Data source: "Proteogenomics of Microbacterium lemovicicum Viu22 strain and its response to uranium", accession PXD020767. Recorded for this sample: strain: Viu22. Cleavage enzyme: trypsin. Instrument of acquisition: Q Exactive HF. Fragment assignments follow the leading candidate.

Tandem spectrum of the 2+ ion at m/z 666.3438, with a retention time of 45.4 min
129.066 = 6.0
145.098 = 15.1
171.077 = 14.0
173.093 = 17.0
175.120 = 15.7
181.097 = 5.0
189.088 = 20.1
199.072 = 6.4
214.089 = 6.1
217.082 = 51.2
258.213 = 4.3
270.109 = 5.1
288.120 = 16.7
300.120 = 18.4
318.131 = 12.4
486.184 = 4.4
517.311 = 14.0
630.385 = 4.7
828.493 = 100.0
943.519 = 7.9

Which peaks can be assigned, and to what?
175.120	y1 +R
517.311	y4 +TLQ
630.385	y5 +I
828.493	y7 +PT
943.519	y8 +D
217.082	b2 +TD
318.131	b3 +T
199.072	b2-H2O
300.120	b3-H2O
486.184	b5-H2O
189.088	a2
145.098	int TA-CO
173.093	int TA
270.109	int DTA-H2O
288.120	int DTA

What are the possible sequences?
TDTADPTITLQR
Assignment confidence: 99%

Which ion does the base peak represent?
m/z 828.493 = y7; the last 7 residues (PTITLQR), charge 1+.

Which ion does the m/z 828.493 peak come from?
For m/z 828.493, the assignment is y7: the last 7 residues (PTITLQR), charge 1+.

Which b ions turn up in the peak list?
b2 and b3.